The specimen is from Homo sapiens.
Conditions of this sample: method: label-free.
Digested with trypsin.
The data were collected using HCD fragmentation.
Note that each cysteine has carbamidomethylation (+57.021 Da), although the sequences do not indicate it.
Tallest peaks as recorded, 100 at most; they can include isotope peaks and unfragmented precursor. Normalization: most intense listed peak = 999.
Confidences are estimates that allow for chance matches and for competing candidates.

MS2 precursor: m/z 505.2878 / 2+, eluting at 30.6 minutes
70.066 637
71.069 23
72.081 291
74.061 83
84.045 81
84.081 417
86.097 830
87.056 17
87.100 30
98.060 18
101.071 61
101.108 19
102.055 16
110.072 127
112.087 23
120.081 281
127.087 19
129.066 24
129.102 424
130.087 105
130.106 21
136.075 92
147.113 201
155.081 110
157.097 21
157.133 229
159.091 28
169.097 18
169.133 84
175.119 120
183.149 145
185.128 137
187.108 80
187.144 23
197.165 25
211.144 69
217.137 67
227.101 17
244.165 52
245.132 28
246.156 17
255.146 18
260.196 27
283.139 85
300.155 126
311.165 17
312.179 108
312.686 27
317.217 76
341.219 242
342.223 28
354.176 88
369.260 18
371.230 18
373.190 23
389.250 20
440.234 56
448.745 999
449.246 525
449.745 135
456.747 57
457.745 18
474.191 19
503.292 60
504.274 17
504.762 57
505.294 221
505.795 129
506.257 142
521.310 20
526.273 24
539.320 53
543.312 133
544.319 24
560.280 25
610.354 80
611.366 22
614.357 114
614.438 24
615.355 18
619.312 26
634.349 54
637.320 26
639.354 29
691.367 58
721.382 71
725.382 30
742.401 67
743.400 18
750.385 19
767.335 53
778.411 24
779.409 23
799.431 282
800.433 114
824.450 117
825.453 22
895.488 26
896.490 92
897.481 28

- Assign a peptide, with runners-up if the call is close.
  LPGQAPEGLK (0.99)

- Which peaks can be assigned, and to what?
  imm P (70.066) | imm P M+1 (71.069) | imm E-H2O (84.045) | imm K-NH3 (84.081) | imm L/I (86.097) | imm L/I M+1 (87.100) | imm Q (101.071) | imm K (101.108) | imm E (102.055) | int. PG-CO (127.087) | y1-H2O (129.102) | y1-NH3 (130.087) | y1-H2O M+1 (130.106) | y1 (147.113) | int. PG (155.081) | int. AP (169.097) | a2 (183.149) | b2 (211.144) | int. PE (227.101) | y2 (260.196) | int. PGQ (283.139) | int. EGL (300.155) | y3 (317.217) | int. PGQA (354.176) | y9-NH3++ (440.234) | y9++ (448.745) | y9++ M+1 (449.246) | y9++ M+2 (449.745) | y5 (543.312) | y5 M+1 (544.319) | y6 (614.357) | y6 M+1 (615.355) | y7-NH3 (725.382) | y7 (742.401) | y7 M+1 (743.400) | b8 (750.385) | y8 (799.431) | y8 M+1 (800.433) | y9 (896.490)

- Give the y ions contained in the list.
  y1, y2, y3, y5, y6, y7, y8 and y9.

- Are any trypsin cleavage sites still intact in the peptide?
  Count: 0.

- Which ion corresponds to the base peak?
  Peak at m/z 448.745, assigned y9++: the last 9 residues (PGQAPEGLK), charge 2+.

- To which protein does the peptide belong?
  Zinc finger protein 609 (ZNF609, O15014), residues 1089 to 1098.